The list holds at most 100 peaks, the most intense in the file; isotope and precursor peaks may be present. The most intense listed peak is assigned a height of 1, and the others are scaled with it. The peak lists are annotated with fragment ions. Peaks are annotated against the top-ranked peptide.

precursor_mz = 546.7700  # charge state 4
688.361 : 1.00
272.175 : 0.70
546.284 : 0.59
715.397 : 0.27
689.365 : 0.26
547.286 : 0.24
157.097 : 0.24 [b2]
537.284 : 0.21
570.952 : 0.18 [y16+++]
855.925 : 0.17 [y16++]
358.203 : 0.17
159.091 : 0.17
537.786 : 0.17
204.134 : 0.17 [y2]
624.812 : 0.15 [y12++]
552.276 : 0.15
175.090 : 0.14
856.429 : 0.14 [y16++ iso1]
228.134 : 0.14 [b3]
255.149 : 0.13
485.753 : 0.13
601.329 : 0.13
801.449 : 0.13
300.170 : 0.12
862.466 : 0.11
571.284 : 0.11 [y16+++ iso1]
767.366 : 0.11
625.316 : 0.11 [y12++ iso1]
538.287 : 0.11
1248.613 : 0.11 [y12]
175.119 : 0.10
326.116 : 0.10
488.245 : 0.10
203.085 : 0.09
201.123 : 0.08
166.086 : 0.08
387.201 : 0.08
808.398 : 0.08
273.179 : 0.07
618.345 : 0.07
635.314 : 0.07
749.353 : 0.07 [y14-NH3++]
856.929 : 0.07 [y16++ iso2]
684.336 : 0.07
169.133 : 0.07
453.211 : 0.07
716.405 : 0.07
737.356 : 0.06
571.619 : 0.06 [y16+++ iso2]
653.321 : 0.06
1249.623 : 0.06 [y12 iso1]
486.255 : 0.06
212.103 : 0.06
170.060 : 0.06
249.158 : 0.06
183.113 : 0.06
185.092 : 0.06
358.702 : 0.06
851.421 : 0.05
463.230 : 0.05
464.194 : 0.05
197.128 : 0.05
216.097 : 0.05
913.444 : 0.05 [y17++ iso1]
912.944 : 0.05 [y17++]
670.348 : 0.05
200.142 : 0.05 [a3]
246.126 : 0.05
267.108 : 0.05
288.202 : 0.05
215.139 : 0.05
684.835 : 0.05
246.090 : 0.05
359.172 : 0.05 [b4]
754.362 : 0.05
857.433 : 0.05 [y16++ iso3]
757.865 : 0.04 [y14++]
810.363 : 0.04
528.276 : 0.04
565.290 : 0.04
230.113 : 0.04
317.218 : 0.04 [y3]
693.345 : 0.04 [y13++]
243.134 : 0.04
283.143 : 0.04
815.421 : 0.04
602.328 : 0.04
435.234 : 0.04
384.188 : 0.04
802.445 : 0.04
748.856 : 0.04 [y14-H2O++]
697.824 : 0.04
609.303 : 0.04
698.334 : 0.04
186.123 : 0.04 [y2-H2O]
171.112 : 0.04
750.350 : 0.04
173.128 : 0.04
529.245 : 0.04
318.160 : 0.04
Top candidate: GVAMNPVEHPFGGGNHQHIGK with an M+1 precursor
Conf.: 90%
Protein: Large ribosomal subunit protein uL2 (RPL8, P62917)

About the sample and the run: The sample analysed here came from Homo sapiens. Conditions of this sample: material: cultured cells; medium: RPMI 1640 with 10% fetal calf serum. Proteins were cut into peptides with trypsin. For these spectra the fragmentation method was HCD.